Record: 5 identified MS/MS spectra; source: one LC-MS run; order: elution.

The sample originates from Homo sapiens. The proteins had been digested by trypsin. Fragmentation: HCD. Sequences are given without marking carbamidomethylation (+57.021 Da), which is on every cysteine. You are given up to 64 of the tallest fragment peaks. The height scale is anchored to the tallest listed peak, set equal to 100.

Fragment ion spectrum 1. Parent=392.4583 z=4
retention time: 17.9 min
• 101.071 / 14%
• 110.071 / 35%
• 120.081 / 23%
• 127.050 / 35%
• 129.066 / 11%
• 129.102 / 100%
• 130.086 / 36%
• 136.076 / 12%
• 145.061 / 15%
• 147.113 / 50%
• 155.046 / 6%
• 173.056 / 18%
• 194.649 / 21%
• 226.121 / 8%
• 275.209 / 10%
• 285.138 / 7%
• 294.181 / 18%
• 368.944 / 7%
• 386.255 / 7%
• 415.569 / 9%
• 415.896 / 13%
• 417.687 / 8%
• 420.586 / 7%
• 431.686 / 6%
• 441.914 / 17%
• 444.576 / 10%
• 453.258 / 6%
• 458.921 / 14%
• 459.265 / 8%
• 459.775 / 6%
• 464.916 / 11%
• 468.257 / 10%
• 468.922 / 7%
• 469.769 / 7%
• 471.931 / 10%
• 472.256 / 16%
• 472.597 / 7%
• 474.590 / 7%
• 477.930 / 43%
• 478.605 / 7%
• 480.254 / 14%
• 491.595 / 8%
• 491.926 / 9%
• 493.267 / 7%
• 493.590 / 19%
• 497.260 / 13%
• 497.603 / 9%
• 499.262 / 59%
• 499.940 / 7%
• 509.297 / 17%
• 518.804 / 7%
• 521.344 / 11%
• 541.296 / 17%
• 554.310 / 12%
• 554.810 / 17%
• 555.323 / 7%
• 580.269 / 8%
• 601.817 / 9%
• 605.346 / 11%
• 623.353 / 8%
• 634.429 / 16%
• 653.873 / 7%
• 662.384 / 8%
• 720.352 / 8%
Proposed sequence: AGDNKYM[+15.9949]HLKVFK (confidence 99%)
Modifications: oxidation on M7; Organism: Homo sapiens
Peak annotations:
• 101.071 / 14% <a2+>
• 110.071 / 35% <immonium H>
• 120.081 / 23% <immonium F>
• 127.050 / 35% <unassigned>
• 129.066 / 11% <b2+>
• 129.102 / 100% <y1-H2O+>
• 130.086 / 36% <y1-NH3+>
• 136.076 / 12% <immonium Y>
• 145.061 / 15% <unassigned>
• 147.113 / 50% <y1+>
• 155.046 / 6% <unassigned>
• 173.056 / 18% <unassigned>
• 194.649 / 21% <unassigned>
• 226.121 / 8% <unassigned>
• 275.209 / 10% <unassigned>
• 285.138 / 7% <unassigned>
• 294.181 / 18% <y2+>
• 368.944 / 7% <unassigned>
• 386.255 / 7% <unassigned>
• 415.569 / 9% <unassigned>
• 415.896 / 13% <unassigned>
• 417.687 / 8% <unassigned>
• 420.586 / 7% <unassigned>
• 431.686 / 6% <unassigned>
• 441.914 / 17% <y10+++>
• 444.576 / 10% <unassigned>
• 453.258 / 6% <unassigned>
• 458.921 / 14% <unassigned>
• 459.265 / 8% <unassigned>
• 459.775 / 6% <unassigned>
• 464.916 / 11% <unassigned>
• 468.257 / 10% <unassigned>
• 468.922 / 7% <unassigned>
• 469.769 / 7% <unassigned>
• 471.931 / 10% <unassigned>
• 472.256 / 16% <unassigned>
• 472.597 / 7% <unassigned>
• 474.590 / 7% <unassigned>
• 477.930 / 43% <unassigned>
• 478.605 / 7% <unassigned>
• 480.254 / 14% <y11+++>
• 491.595 / 8% <unassigned>
• 491.926 / 9% <unassigned>
• 493.267 / 7% <unassigned>
• 493.590 / 19% <unassigned>
• 497.260 / 13% <unassigned>
• 497.603 / 9% <unassigned>
• 499.262 / 59% <y12+++>
• 499.940 / 7% <unassigned>
• 509.297 / 17% <y8-CH4SO++>
• 518.804 / 7% <unassigned>
• 521.344 / 11% <y4+>
• 541.296 / 17% <y8++>
• 554.310 / 12% <unassigned>
• 554.810 / 17% <unassigned>
• 555.323 / 7% <unassigned>
• 580.269 / 8% <unassigned>
• 601.817 / 9% <unassigned>
• 605.346 / 11% <y9++>
• 623.353 / 8% <unassigned>
• 634.429 / 16% <y5+>
• 653.873 / 7% <unassigned>
• 662.384 / 8% <unassigned>
• 720.352 / 8% <unassigned>

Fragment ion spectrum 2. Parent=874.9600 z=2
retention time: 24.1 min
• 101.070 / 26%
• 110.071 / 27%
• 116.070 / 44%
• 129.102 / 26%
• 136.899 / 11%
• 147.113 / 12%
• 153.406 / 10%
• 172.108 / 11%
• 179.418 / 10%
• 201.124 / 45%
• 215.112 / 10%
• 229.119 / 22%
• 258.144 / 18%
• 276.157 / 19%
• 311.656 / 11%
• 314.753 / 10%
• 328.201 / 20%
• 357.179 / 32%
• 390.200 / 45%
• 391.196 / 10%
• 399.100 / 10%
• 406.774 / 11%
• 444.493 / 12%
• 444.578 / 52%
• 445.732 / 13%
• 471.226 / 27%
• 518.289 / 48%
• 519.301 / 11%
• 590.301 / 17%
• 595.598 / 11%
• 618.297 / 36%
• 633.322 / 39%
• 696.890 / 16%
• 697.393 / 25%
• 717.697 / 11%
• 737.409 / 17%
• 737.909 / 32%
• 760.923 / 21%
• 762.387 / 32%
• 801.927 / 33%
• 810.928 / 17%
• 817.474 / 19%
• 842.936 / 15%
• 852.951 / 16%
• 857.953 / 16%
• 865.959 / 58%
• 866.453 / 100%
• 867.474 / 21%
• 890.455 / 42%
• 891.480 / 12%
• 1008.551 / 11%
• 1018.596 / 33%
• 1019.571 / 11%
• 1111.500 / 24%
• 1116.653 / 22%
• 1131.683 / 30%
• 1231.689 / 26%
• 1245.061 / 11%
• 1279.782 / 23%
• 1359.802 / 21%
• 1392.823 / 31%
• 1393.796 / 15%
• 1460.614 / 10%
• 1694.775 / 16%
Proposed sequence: DLQNFLKKEN[+0.9840]KNEK (confidence 98%)
Modifications: deamidation on N10; Organism: Homo sapiens
Peak annotations:
• 101.070 / 26% <immonium Q>
• 110.071 / 27% <unassigned>
• 116.070 / 44% <unassigned>
• 129.102 / 26% <y1-H2O+>
• 136.899 / 11% <unassigned>
• 147.113 / 12% <y1+>
• 153.406 / 10% <unassigned>
• 172.108 / 11% <unassigned>
• 179.418 / 10% <unassigned>
• 201.124 / 45% <a2+>
• 215.112 / 10% <unassigned>
• 229.119 / 22% <b2+>
• 258.144 / 18% <y2-H2O+>
• 276.157 / 19% <y2+>
• 311.656 / 11% <unassigned>
• 314.753 / 10% <unassigned>
• 328.201 / 20% <unassigned>
• 357.179 / 32% <b3+>
• 390.200 / 45% <y3+>
• 391.196 / 10% <unassigned>
• 399.100 / 10% <unassigned>
• 406.774 / 11% <unassigned>
• 444.493 / 12% <unassigned>
• 444.578 / 52% <unassigned>
• 445.732 / 13% <y7++>
• 471.226 / 27% <b4+>
• 518.289 / 48% <y4+>
• 519.301 / 11% <unassigned>
• 590.301 / 17% <unassigned>
• 595.598 / 11% <unassigned>
• 618.297 / 36% <b5+>
• 633.322 / 39% <y5+>
• 696.890 / 16% <y11++>
• 697.393 / 25% <y11++ isotope>
• 717.697 / 11% <unassigned>
• 737.409 / 17% <unassigned>
• 737.909 / 32% <unassigned>
• 760.923 / 21% <unassigned>
• 762.387 / 32% <unassigned>
• 801.927 / 33% <unassigned>
• 810.928 / 17% <unassigned>
• 817.474 / 19% <unassigned>
• 842.936 / 15% <unassigned>
• 852.951 / 16% <unassigned>
• 857.953 / 16% <unassigned>
• 865.959 / 58% <precursor-H2O++>
• 866.453 / 100% <precursor-NH3++>
• 867.474 / 21% <unassigned>
• 890.455 / 42% <y7+>
• 891.480 / 12% <unassigned>
• 1008.551 / 11% <unassigned>
• 1018.596 / 33% <unassigned>
• 1019.571 / 11% <unassigned>
• 1111.500 / 24% <unassigned>
• 1116.653 / 22% <unassigned>
• 1131.683 / 30% <unassigned>
• 1231.689 / 26% <unassigned>
• 1245.061 / 11% <unassigned>
• 1279.782 / 23% <unassigned>
• 1359.802 / 21% <unassigned>
• 1392.823 / 31% <unassigned>
• 1393.796 / 15% <unassigned>
• 1460.614 / 10% <unassigned>
• 1694.775 / 16% <unassigned>

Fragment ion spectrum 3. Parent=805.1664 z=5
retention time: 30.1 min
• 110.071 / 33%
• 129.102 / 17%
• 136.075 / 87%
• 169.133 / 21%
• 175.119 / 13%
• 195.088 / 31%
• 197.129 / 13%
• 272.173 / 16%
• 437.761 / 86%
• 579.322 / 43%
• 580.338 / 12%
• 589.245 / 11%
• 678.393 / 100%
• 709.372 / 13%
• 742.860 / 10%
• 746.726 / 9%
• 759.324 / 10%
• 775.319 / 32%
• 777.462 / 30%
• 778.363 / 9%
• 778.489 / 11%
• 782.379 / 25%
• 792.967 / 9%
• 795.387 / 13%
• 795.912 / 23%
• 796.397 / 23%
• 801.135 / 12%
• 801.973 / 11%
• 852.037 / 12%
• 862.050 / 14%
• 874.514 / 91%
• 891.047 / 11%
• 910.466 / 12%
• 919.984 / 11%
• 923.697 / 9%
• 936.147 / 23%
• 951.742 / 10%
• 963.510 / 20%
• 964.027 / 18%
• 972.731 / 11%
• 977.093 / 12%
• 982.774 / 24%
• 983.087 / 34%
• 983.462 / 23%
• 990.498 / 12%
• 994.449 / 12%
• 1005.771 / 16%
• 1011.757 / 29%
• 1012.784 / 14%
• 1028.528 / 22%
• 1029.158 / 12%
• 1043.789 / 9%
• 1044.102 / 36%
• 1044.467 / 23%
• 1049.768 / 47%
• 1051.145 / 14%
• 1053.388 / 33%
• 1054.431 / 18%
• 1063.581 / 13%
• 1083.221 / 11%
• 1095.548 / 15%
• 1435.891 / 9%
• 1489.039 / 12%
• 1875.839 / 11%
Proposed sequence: HGSYGSADYDYGESGFRHSQHGSVSYNSNPVVFKER via the M+1 peak (confidence 85%) / something unlisted (confidence 15%)
Modifications: none; Organism: Homo sapiens
Peak annotations:
• 110.071 / 33% <immonium H>
• 129.102 / 17% <unassigned>
• 136.075 / 87% <immonium Y>
• 169.133 / 21% <int(PV-CO)>
• 175.119 / 13% <y1+>
• 195.088 / 31% <b2+>
• 197.129 / 13% <int(PV)>
• 272.173 / 16% <unassigned>
• 437.761 / 86% <y7++>
• 579.322 / 43% <y4+>
• 580.338 / 12% <unassigned>
• 589.245 / 11% <unassigned>
• 678.393 / 100% <y5+>
• 709.372 / 13% <unassigned>
• 742.860 / 10% <unassigned>
• 746.726 / 9% <unassigned>
• 759.324 / 10% <unassigned>
• 775.319 / 32% <unassigned>
• 777.462 / 30% <y6+>
• 778.363 / 9% <unassigned>
• 778.489 / 11% <unassigned>
• 782.379 / 25% <unassigned>
• 792.967 / 9% <unassigned>
• 795.387 / 13% <unassigned>
• 795.912 / 23% <unassigned>
• 796.397 / 23% <unassigned>
• 801.135 / 12% <unassigned>
• 801.973 / 11% <unassigned>
• 852.037 / 12% <unassigned>
• 862.050 / 14% <unassigned>
• 874.514 / 91% <y7+>
• 891.047 / 11% <unassigned>
• 910.466 / 12% <y16++>
• 919.984 / 11% <unassigned>
• 923.697 / 9% <unassigned>
• 936.147 / 23% <unassigned>
• 951.742 / 10% <unassigned>
• 963.510 / 20% <unassigned>
• 964.027 / 18% <unassigned>
• 972.731 / 11% <unassigned>
• 977.093 / 12% <unassigned>
• 982.774 / 24% <unassigned>
• 983.087 / 34% <unassigned>
• 983.462 / 23% <unassigned>
• 990.498 / 12% <unassigned>
• 994.449 / 12% <unassigned>
• 1005.771 / 16% <unassigned>
• 1011.757 / 29% <b28+++>
• 1012.784 / 14% <unassigned>
• 1028.528 / 22% <unassigned>
• 1029.158 / 12% <unassigned>
• 1043.789 / 9% <unassigned>
• 1044.102 / 36% <unassigned>
• 1044.467 / 23% <unassigned>
• 1049.768 / 47% <b29+++>
• 1051.145 / 14% <unassigned>
• 1053.388 / 33% <b10+>
• 1054.431 / 18% <unassigned>
• 1063.581 / 13% <unassigned>
• 1083.221 / 11% <unassigned>
• 1095.548 / 15% <unassigned>
• 1435.891 / 9% <unassigned>
• 1489.039 / 12% <unassigned>
• 1875.839 / 11% <unassigned>

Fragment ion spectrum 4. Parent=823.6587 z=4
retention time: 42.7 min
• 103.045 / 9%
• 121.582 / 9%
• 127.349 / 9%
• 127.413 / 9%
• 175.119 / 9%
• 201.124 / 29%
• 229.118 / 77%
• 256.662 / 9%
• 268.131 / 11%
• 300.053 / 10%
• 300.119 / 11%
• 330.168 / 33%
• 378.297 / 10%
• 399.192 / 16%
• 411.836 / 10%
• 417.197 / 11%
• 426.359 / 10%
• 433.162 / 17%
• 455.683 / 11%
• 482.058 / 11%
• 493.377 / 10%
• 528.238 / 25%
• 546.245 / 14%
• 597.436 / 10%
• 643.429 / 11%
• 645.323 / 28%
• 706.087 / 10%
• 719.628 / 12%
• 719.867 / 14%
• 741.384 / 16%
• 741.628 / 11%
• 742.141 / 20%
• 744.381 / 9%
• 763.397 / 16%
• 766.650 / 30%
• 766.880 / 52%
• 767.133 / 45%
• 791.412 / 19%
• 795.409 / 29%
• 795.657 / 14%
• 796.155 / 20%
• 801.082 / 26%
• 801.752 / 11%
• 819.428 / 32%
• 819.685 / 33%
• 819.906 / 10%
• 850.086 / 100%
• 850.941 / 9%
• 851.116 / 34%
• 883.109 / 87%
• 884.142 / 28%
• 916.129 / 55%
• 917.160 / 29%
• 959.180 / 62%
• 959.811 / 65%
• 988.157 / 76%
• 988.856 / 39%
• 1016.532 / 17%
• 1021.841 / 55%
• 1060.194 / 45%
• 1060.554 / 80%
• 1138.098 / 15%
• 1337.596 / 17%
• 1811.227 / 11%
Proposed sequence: LDTSEVVFNSKEQGSWGREERGPGVPFQR (confidence 90%)
Modifications: none; Organism: Homo sapiens
Peak annotations:
• 103.045 / 9% <unassigned>
• 121.582 / 9% <unassigned>
• 127.349 / 9% <unassigned>
• 127.413 / 9% <unassigned>
• 175.119 / 9% <y1+>
• 201.124 / 29% <a2+>
• 229.118 / 77% <b2+>
• 256.662 / 9% <unassigned>
• 268.131 / 11% <unassigned>
• 300.053 / 10% <unassigned>
• 300.119 / 11% <unassigned>
• 330.168 / 33% <b3+>
• 378.297 / 10% <unassigned>
• 399.192 / 16% <b4-H2O+>
• 411.836 / 10% <unassigned>
• 417.197 / 11% <b4+>
• 426.359 / 10% <unassigned>
• 433.162 / 17% <unassigned>
• 455.683 / 11% <unassigned>
• 482.058 / 11% <unassigned>
• 493.377 / 10% <unassigned>
• 528.238 / 25% <b5-H2O+>
• 546.245 / 14% <b5+>
• 597.436 / 10% <unassigned>
• 643.429 / 11% <unassigned>
• 645.323 / 28% <unassigned>
• 706.087 / 10% <unassigned>
• 719.628 / 12% <unassigned>
• 719.867 / 14% <unassigned>
• 741.384 / 16% <unassigned>
• 741.628 / 11% <unassigned>
• 742.141 / 20% <unassigned>
• 744.381 / 9% <b7+>
• 763.397 / 16% <unassigned>
• 766.650 / 30% <unassigned>
• 766.880 / 52% <unassigned>
• 767.133 / 45% <unassigned>
• 791.412 / 19% <unassigned>
• 795.409 / 29% <unassigned>
• 795.657 / 14% <unassigned>
• 796.155 / 20% <unassigned>
• 801.082 / 26% <unassigned>
• 801.752 / 11% <unassigned>
• 819.428 / 32% <unassigned>
• 819.685 / 33% <unassigned>
• 819.906 / 10% <unassigned>
• 850.086 / 100% <y22+++>
• 850.941 / 9% <unassigned>
• 851.116 / 34% <unassigned>
• 883.109 / 87% <y23+++>
• 884.142 / 28% <unassigned>
• 916.129 / 55% <y24+++>
• 917.160 / 29% <unassigned>
• 959.180 / 62% <unassigned>
• 959.811 / 65% <unassigned>
• 988.157 / 76% <y26+++>
• 988.856 / 39% <unassigned>
• 1016.532 / 17% <unassigned>
• 1021.841 / 55% <y27+++>
• 1060.194 / 45% <y28+++>
• 1060.554 / 80% <unassigned>
• 1138.098 / 15% <unassigned>
• 1337.596 / 17% <unassigned>
• 1811.227 / 11% <unassigned>

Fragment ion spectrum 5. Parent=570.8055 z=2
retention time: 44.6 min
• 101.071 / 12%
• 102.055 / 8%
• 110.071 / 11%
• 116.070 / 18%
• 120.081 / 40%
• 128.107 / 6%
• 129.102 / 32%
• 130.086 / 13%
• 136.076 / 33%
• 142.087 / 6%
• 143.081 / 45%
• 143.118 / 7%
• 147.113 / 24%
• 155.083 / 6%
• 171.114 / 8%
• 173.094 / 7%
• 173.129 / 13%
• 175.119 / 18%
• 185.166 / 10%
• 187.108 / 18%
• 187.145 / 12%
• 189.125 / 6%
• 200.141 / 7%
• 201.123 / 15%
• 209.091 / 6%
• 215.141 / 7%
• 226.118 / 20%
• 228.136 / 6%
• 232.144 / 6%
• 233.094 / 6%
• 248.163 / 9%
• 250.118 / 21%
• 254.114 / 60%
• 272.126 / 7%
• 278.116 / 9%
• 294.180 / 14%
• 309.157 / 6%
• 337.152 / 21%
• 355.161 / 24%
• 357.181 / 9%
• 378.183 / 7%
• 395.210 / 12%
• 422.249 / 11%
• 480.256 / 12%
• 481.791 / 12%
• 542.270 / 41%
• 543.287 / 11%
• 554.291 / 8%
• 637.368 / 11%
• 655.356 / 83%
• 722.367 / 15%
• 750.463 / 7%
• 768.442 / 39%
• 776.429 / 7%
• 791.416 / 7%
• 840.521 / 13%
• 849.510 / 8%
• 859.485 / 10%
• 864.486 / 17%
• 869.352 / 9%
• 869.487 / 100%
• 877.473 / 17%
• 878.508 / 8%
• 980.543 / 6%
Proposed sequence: [+42.0106]-TQTILFYGR (confidence 99%)
Modifications: acetylation on the N-terminus; Organism: Homo sapiens
Peak annotations:
• 101.071 / 12% <immonium Q>
• 102.055 / 8% <unassigned>
• 110.071 / 11% <unassigned>
• 116.070 / 18% <a1+>
• 120.081 / 40% <immonium F>
• 128.107 / 6% <unassigned>
• 129.102 / 32% <unassigned>
• 130.086 / 13% <unassigned>
• 136.076 / 33% <immonium Y>
• 142.087 / 6% <unassigned>
• 143.081 / 45% <unassigned>
• 143.118 / 7% <unassigned>
• 147.113 / 24% <unassigned>
• 155.083 / 6% <unassigned>
• 171.114 / 8% <unassigned>
• 173.094 / 7% <unassigned>
• 173.129 / 13% <unassigned>
• 175.119 / 18% <y1+>
• 185.166 / 10% <unassigned>
• 187.108 / 18% <unassigned>
• 187.145 / 12% <int(TI-CO)>
• 189.125 / 6% <unassigned>
• 200.141 / 7% <unassigned>
• 201.123 / 15% <unassigned>
• 209.091 / 6% <unassigned>
• 215.141 / 7% <int(TI)>
• 226.118 / 20% <unassigned>
• 228.136 / 6% <unassigned>
• 232.144 / 6% <y2+>
• 233.094 / 6% <unassigned>
• 248.163 / 9% <unassigned>
• 250.118 / 21% <unassigned>
• 254.114 / 60% <b2-H2O+>
• 272.126 / 7% <b2+>
• 278.116 / 9% <unassigned>
• 294.180 / 14% <unassigned>
• 309.157 / 6% <unassigned>
• 337.152 / 21% <unassigned>
• 355.161 / 24% <b3-H2O+>
• 357.181 / 9% <unassigned>
• 378.183 / 7% <y3-NH3+>
• 395.210 / 12% <y3+>
• 422.249 / 11% <unassigned>
• 480.256 / 12% <unassigned>
• 481.791 / 12% <unassigned>
• 542.270 / 41% <y4+>
• 543.287 / 11% <unassigned>
• 554.291 / 8% <unassigned>
• 637.368 / 11% <unassigned>
• 655.356 / 83% <y5+>
• 722.367 / 15% <unassigned>
• 750.463 / 7% <unassigned>
• 768.442 / 39% <y6+>
• 776.429 / 7% <unassigned>
• 791.416 / 7% <unassigned>
• 840.521 / 13% <unassigned>
• 849.510 / 8% <unassigned>
• 859.485 / 10% <unassigned>
• 864.486 / 17% <unassigned>
• 869.352 / 9% <unassigned>
• 869.487 / 100% <y7+>
• 877.473 / 17% <unassigned>
• 878.508 / 8% <unassigned>
• 980.543 / 6% <unassigned>